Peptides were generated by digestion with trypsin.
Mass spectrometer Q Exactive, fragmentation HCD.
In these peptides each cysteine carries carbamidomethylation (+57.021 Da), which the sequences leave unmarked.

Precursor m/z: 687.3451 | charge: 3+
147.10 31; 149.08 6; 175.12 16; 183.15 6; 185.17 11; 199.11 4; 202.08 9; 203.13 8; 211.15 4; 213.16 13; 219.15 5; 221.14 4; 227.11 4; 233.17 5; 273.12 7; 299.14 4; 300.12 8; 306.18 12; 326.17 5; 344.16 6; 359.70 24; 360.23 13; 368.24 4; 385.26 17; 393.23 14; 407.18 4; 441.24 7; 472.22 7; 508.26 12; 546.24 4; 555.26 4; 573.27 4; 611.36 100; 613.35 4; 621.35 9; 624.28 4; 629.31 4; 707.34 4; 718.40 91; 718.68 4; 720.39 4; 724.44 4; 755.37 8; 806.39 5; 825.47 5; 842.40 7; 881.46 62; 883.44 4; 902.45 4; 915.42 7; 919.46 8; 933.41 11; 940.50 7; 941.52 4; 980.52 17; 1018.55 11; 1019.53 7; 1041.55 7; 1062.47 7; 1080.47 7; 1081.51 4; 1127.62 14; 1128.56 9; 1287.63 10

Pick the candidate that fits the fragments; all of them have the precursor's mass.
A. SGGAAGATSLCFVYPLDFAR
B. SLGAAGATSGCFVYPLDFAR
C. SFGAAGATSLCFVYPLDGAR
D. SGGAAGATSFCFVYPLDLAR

SGGAAGATSLCFVYPLDFAR, choice A.

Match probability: 99%
Assigned peaks:
m/z 175.12: y1
m/z 183.15: internal PL-CO
m/z 202.08: b3
m/z 211.15: internal PL
m/z 273.12: b4
m/z 344.16: b5
m/z 359.70: y6++
m/z 393.23: y3
m/z 407.18: internal CFV
m/z 441.24: y7++
m/z 472.22: b7
m/z 508.26: y4
m/z 555.26: b8-H2O
m/z 573.27: b8
m/z 621.35: y5
m/z 718.40: y6
m/z 755.37: b10-H2O
m/z 881.46: y7
m/z 915.42: b11-H2O
m/z 933.41: b11
m/z 1062.47: b12-H2O
m/z 1287.63: y10